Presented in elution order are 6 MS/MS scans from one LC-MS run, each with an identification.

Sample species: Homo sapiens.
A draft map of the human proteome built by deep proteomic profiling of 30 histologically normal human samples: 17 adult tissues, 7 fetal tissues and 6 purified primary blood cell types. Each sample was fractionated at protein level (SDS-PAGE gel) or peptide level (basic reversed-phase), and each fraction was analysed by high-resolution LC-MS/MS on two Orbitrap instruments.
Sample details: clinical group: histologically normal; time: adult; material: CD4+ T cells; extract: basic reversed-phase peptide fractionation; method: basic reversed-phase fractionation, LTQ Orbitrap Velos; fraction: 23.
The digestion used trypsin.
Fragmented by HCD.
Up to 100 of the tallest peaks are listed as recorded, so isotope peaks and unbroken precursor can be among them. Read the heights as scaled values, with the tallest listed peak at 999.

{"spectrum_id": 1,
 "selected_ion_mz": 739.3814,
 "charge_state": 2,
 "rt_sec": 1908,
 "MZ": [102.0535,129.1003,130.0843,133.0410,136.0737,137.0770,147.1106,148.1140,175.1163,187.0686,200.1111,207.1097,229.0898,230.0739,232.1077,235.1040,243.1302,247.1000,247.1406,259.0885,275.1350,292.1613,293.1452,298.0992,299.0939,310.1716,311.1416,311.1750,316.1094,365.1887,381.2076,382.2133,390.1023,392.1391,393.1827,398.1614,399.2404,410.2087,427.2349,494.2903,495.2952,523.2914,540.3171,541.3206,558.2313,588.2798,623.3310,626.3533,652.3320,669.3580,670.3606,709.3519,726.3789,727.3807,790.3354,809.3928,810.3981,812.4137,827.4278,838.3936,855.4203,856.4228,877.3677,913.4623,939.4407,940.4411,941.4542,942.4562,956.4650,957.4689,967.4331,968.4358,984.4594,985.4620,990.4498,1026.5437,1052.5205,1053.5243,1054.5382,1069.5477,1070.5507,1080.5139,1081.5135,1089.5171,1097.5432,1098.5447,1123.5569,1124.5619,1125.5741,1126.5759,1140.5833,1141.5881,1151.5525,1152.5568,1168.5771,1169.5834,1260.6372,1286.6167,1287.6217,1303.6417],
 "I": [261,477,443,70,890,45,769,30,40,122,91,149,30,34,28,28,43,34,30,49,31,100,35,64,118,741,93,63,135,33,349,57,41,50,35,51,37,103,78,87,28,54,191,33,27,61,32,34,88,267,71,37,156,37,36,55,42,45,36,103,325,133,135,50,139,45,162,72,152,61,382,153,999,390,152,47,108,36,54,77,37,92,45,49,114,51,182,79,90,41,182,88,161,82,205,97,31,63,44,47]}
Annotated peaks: 984.4594 (b8) | 136.0737 (immonium Y) | 147.1106 (y1) | 310.1716 (y2) | 129.1003 (y1-H2O) | 130.0843 (y1-NH3) | 985.4620 (b8 M+1) | 967.4331 (b8-NH3) | 381.2076 (y3) | 855.4203 (b7) | 669.3580 (b5) | 102.0535 (immonium E) | 1168.5771 (b10) | 540.3171 (b4) | 1140.5833 (a10) | 1151.5525 (b10-NH3) | 726.3789 (b6) | 968.4358 (b8-NH3 M+1) | 956.4650 (a8) | 207.1097 (int AY-CO) | 316.1094 (int EGE) | 856.4228 (b7 M+1) | 187.0686 (int EG) | 1097.5432 (b9) | 838.3936 (b7-NH3) | 410.2087 (b3-NH3) | 292.1613 (y2-H2O) | 1169.5834 (b10 M+1) | 311.1416 (b2-NH3) | 1080.5139 (b9-NH3) | 200.1111 (b1) | 1141.5881 (a10 M+1) | 652.3320 (b5-NH3) | 494.2903 (y4) | 1152.5568 (b10-NH3 M+1) | 427.2349 (b3) | 1069.5477 (a9) | 670.3606 (b5 M+1) | 298.0992 (int EGE-H2O) | 311.1750 (y2 M+1) | 957.4689 (a8 M+1) | 382.2133 (y3 M+1) | 809.3928 (y7) | 523.2914 (b4-NH3) | 1098.5447 (b9 M+1) | 259.0885 (int EE) | 1081.5135 (b9-NH3 M+1) | 137.0770 (immonium Y M+1) | 243.1302 (int LE) | 810.3981 (y7 M+1) | 709.3519 (b6-NH3) | 1070.5507 (a9 M+1) | 399.2404 (a3) | 727.3807 (b6 M+1) | 827.4278 (a7) | 293.1452 (y2-NH3) | 541.3206 (b4 M+1) | 623.3310 (y5) | 1260.6372 (y11-H2O) | 148.1140 (y1 M+1) | 495.2952 (y4 M+1) | 235.1040 (int AY)
Best hit: [Carbamyl]-RQVLEGEEIAYK, probable, 90%

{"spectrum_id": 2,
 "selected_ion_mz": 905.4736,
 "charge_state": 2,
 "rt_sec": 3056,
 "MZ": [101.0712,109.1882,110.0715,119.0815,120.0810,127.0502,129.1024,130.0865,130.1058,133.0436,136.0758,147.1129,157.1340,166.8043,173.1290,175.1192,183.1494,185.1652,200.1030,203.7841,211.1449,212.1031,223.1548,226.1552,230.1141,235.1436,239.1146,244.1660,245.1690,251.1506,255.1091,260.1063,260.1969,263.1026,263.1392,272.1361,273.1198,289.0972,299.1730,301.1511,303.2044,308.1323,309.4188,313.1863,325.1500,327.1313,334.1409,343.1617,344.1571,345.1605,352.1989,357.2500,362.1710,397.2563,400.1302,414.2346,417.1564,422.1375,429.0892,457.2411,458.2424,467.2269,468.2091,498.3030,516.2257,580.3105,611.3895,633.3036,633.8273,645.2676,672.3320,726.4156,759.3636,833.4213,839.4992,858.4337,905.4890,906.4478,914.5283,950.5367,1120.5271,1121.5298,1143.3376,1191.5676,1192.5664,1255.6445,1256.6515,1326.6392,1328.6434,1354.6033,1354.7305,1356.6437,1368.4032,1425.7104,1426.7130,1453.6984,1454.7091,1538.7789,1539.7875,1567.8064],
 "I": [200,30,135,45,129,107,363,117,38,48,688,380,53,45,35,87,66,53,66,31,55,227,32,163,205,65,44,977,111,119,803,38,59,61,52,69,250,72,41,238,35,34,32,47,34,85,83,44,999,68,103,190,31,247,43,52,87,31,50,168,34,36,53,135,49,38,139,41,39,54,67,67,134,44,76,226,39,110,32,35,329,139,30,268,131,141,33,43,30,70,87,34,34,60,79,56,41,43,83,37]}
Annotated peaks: 147.1129 (y1) | 129.1024 (y1-H2O) | 397.2563 (y3) | 101.0712 (immonium Q) | 1255.6445 (y10) | 611.3895 (y5) | 498.3030 (y4) | 110.0715 (immonium H) | 130.0865 (y1-NH3) | 839.4992 (y7) | 726.4156 (y6) | 260.1969 (y2) | 133.0436 (immonium C(cam)) | 343.1617 (b3) | 130.1058 (y1-H2O M+1) | 950.5367 (y8-NH3) | 325.1500 (b3-H2O) | 1256.6515 (y10 M+1)
Best hit: [Acetyl]-TQAIVC[Carbamidomethyl]QQLDLTHLK, probable, 90%

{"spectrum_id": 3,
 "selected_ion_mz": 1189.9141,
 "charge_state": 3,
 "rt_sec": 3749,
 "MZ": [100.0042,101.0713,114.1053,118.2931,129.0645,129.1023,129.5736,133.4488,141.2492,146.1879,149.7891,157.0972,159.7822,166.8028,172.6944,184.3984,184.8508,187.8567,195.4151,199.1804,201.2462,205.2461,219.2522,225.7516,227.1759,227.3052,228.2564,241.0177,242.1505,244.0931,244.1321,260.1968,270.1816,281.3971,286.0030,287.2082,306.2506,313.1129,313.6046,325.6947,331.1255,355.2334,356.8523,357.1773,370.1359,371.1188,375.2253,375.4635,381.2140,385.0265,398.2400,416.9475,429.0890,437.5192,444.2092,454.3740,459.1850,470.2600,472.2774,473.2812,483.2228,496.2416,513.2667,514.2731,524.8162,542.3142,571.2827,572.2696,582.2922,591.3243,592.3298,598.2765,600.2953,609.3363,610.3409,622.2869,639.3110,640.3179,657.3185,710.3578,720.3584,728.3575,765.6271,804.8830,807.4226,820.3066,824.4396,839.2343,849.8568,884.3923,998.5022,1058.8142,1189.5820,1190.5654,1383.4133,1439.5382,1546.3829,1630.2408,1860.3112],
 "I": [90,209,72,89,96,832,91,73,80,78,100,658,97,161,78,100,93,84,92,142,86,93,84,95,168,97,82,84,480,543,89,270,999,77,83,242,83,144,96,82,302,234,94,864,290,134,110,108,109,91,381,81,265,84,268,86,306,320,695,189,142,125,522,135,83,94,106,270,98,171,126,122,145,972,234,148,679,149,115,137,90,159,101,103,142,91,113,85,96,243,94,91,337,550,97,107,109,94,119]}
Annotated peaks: 270.1816 (b2) | 609.3363 (y5) | 357.1773 (int LQD) | 129.1023 (a1) | 472.2774 (y4) | 639.3110 (b6-H2O) | 157.0972 (b1) | 244.0931 (int QD) | 513.2667 (b4) | 242.1505 (int LQ) | 398.2400 (b3) | 331.1255 (int QDS) | 260.1968 (y2) | 444.2092 (int LQDS) | 884.3923 (y7) | 610.3409 (y5 M+1) | 101.0713 (immonium Q) | 473.2812 (y4 M+1) | 591.3243 (y5-H2O) | 227.1759 (int II) | 728.3575 (b7) | 640.3179 (b6-H2O M+1) | 600.2953 (b5) | 313.1129 (int QDS-H2O) | 199.1804 (int II-CO) | 514.2731 (b4 M+1) | 592.3298 (y5-H2O M+1) | 496.2416 (b4-NH3) | 657.3185 (b6) | 375.2253 (y3) | 381.2140 (b3-NH3) | 582.2922 (b5-H2O) | 129.0645 (int GA)
Best hit: [Carbamyl]-LLQDSGAPDGTLNIIHGQHEAVNFIC[Carbamidomethyl]DHPDIK, probable, 90%

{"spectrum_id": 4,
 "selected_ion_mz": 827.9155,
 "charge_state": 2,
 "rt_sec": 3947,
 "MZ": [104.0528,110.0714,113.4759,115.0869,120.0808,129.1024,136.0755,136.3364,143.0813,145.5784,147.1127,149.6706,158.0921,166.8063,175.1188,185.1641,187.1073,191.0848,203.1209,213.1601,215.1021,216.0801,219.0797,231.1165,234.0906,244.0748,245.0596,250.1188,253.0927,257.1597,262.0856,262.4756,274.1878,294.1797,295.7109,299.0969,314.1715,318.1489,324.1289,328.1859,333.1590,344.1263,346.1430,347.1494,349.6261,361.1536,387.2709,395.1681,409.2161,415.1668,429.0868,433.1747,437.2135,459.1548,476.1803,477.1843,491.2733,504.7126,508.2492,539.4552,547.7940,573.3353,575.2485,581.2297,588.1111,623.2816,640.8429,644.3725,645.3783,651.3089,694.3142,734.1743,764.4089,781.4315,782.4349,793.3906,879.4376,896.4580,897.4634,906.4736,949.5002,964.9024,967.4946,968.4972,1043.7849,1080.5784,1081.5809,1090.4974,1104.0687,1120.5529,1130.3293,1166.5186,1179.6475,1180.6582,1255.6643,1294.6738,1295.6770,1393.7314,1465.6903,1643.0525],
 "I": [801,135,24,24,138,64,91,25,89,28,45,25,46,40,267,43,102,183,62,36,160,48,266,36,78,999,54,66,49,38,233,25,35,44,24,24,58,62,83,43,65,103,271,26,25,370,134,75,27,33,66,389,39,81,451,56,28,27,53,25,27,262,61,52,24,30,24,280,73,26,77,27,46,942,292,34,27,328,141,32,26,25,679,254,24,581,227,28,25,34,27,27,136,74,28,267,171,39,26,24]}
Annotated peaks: 244.0748 (b2-H2O) | 781.4315 (y7) | 104.0528 (immonium M) | 967.4946 (y9) | 1080.5784 (y10) | 476.1803 (b4) | 361.1536 (b3) | 896.4580 (y8) | 782.4349 (y7 M+1) | 644.3725 (y6) | 346.1430 (int MVD) | 175.1188 (y1) | 1294.6738 (y12) | 573.3353 (y5) | 968.4972 (y9 M+1) | 262.0856 (b2) | 1081.5809 (y10 M+1) | 1295.6770 (y12 M+1) | 215.1021 (int VD) | 897.4634 (y8 M+1) | 1179.6475 (y11) | 110.0714 (immonium H) | 387.2709 (y3) | 187.1073 (int VD-CO) | 324.1289 (int ADH) | 234.0906 (a2) | 395.1681 (int ADHA) | 1180.6582 (y11 M+1) | 645.3783 (y6 M+1) | 333.1590 (a3) | 203.1209 (int MV-CO) | 575.2485 (b5) | 314.1715 (int VDV) | 477.1843 (b4 M+1) | 253.0927 (int DH) | 158.0921 (y1-NH3) | 764.4089 (y7-NH3) | 185.1641 (int VL-CO) | 328.1859 (int DVL) | 1393.7314 (y13) | 437.2135 (int LADH) | 257.1597 (y2-NH3) | 213.1601 (int VL) | 231.1165 (int MV) | 274.1878 (y2) | 879.4376 (y8-NH3) | 347.1494 (int MVD M+1)
Best hit: [Carbamyl]-SMVDVLADHAGELVR, confident, 99%

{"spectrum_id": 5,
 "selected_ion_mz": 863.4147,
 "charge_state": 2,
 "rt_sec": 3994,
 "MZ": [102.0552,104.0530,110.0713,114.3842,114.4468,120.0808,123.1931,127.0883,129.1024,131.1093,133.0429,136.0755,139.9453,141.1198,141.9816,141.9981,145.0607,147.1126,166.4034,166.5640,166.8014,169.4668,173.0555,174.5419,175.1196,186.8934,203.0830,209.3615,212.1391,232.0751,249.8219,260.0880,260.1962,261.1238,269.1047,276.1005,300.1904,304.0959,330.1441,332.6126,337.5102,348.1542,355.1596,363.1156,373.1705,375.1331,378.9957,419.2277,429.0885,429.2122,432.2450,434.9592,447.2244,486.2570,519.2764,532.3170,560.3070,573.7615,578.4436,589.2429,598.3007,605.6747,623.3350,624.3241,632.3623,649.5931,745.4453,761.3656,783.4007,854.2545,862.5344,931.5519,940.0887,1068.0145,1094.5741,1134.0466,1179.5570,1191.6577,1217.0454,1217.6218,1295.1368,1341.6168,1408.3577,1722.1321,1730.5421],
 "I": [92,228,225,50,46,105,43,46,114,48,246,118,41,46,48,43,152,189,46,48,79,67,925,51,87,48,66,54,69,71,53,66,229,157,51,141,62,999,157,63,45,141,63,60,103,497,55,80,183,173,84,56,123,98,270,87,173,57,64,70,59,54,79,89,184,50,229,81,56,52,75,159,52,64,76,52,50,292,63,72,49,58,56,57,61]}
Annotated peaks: 304.0959 (b2) | 173.0555 (b1) | 375.1331 (b3) | 1191.6577 (y11) | 519.2764 (y5) | 133.0429 (immonium C(cam)) | 745.4453 (y7) | 260.1962 (y2) | 104.0530 (immonium M) | 147.1126 (y1) | 632.3623 (y6) | 560.3070 (int PYSVL) | 931.5519 (y9) | 261.1238 (int PY) | 330.1441 (int PYS-H2O) | 145.0607 (a1) | 348.1542 (int PYS) | 276.1005 (a2) | 447.2244 (int PYSV) | 136.0755 (immonium Y) | 129.1024 (y1-H2O) | 373.1705 (int ISGD) | 102.0552 (immonium E) | 432.2450 (y4) | 232.0751 (int AC[Carbamidomethyl]) | 260.0880 (int SGD) | 203.0830 (int MA) | 300.1904 (int SVL) | 363.1156 (int MAC[Carbamidomethyl])
Best hit: [Carbamyl]-EMAC[Carbamidomethyl]PYSVLISGDIK, confident, 99%

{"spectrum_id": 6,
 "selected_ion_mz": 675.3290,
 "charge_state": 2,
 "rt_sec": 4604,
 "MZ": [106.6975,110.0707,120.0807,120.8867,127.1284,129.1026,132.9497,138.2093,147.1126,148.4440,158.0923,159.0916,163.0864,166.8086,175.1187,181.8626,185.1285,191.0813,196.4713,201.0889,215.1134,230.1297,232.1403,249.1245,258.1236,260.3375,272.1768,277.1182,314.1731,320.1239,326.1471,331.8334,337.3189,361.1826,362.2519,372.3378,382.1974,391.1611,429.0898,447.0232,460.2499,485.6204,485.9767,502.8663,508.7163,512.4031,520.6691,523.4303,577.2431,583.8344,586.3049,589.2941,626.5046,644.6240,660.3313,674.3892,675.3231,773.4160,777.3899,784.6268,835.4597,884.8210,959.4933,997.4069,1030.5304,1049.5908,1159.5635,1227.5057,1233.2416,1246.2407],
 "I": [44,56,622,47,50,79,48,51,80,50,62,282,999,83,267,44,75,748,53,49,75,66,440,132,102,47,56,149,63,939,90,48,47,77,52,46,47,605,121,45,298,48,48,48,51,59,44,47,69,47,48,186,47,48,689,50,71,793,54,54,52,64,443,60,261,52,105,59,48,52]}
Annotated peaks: 163.0864 (a1) | 320.1239 (b2) | 773.4160 (y7) | 191.0813 (b1) | 660.3313 (y6) | 120.0807 (immonium F) | 391.1611 (b3) | 959.4933 (y8) | 232.1403 (y2) | 460.2499 (y4) | 159.0916 (immonium W) | 175.1187 (y1) | 1030.5304 (y9) | 589.2941 (y5) | 1159.5635 (y10) | 258.1236 (int AW) | 361.1826 (y3) | 215.1134 (y2-NH3) | 185.1285 (int LA) | 675.3231 (precursor^2+) | 577.2431 (b4) | 230.1297 (int AW-CO) | 314.1731 (int LAE) | 158.0923 (y1-NH3) | 201.0889 (int EA)
Best hit: [Carbamyl]-FEAWLAEVEGR, confident, 99%